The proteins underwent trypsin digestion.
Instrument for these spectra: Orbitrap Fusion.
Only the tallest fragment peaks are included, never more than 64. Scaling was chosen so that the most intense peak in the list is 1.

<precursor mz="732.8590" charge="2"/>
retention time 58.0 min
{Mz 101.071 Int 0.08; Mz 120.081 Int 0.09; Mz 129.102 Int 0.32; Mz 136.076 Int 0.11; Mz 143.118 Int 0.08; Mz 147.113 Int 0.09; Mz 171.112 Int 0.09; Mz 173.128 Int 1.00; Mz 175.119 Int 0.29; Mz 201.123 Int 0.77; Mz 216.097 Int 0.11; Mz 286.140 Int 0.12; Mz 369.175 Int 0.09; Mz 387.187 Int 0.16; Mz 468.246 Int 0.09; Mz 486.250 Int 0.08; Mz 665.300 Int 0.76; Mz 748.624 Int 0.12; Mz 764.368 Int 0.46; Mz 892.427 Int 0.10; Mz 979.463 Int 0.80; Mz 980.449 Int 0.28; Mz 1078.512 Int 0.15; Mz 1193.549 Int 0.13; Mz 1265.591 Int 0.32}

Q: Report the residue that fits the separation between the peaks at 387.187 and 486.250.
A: Subtraction gives 99.063, which matches the residue mass of valine (V) (99.068).

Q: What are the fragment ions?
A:
101.071: imm(Q)
143.118: int(VA-CO)
171.112: int(VA)
173.128: a2
175.119: y1
201.123: b2
216.097: int(SQ)
286.140: int(VAD)
369.175: b4-H2O
387.187: b4
468.246: b5-H2O
486.250: b5
665.300: y7
764.368: y8
892.427: y9
979.463: y10
1078.512: y11
1193.549: y12

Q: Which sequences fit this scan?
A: TVADVSQVGGGSTMR (0.99)

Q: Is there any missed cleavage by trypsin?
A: No missed sites.

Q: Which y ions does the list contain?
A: y1, y7, y8, y9, y10, y11 and y12.

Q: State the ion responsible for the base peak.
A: Peak m/z 173.128 -> a2: the first 2 residues (TV), charge 1+, minus CO.

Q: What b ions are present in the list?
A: b2, b4 and b5.